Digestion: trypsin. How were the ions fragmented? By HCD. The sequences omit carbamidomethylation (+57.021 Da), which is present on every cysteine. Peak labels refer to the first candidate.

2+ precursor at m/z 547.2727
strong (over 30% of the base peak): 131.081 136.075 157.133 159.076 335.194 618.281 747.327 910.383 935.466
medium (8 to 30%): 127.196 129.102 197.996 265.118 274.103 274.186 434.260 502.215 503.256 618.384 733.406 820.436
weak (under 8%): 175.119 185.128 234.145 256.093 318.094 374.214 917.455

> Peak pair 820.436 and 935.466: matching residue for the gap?
The distance between the peaks is 115.030, which fits the residue mass of aspartate (D), 115.027.

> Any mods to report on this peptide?
The answer is no.

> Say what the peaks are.
y2 +SK at 234.145 | y3 +T at 335.194 | y4 +V at 434.260 | y6 +AL at 618.384 | y7 +D at 733.406 | y8 +S at 820.436 | y9 +D at 935.466 | b2 +SA at 159.076 | b3 +D at 274.103 | y1-18 at 129.102 | y9-18 at 917.455 | b3-18 at 256.093 | a2 at 131.081 | internal AL-28 at 157.133 | internal AL at 185.128 | internal DSD at 318.094

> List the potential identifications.
#1 SADSDALVTSK: confident

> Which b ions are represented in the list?
b2 and b3.

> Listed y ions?
y2, y3, y4, y6, y7, y8 and y9.